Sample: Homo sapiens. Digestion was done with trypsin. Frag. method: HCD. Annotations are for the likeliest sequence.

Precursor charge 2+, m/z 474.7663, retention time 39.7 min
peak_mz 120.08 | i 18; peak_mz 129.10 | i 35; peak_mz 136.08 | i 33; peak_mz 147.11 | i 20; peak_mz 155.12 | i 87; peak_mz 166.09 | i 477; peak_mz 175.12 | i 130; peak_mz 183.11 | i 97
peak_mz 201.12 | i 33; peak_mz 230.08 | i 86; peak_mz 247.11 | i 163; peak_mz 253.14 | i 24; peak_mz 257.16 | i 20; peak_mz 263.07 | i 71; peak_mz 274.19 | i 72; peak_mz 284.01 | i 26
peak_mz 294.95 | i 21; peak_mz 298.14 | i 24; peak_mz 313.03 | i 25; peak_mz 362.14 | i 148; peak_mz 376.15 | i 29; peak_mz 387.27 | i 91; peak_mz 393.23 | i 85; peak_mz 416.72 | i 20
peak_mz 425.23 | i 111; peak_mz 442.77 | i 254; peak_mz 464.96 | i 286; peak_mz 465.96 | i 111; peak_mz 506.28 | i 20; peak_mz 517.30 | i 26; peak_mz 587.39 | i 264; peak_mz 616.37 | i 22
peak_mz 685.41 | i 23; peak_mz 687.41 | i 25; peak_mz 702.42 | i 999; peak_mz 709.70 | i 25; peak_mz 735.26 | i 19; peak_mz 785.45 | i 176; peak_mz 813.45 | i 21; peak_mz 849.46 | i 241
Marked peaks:
175.12  y1
274.19  y2
387.27  y3
587.39  y5
702.42  y6
849.46  y7
425.23  y7^2+
247.11  b2
362.14  b3
257.16  y2-17
785.45  y7-64
393.23  y7-64^2+
416.72  y7-17^2+
183.11  b2-64
298.14  b3-64
442.77  parent-64^2+
201.12  int(LS)
263.07  int(M(+15.99)D)
376.15  int(M(+15.99)DL)
Interpretation: VM(+15.99)DLSIVR
ID confidence: secure
Could also be: none close
Precursor mass error: +7.4 ppm | Share of listed intensity explained: 68% | Bond coverage: 6 of 7 | From protein: Nuclear factor NF-kappa-B p100 subunit (NFKB2, Q00653) | Position in protein: 184-191 | Measured neutral mass: 947.518 Da | Order not shown by the fragments: L4-S5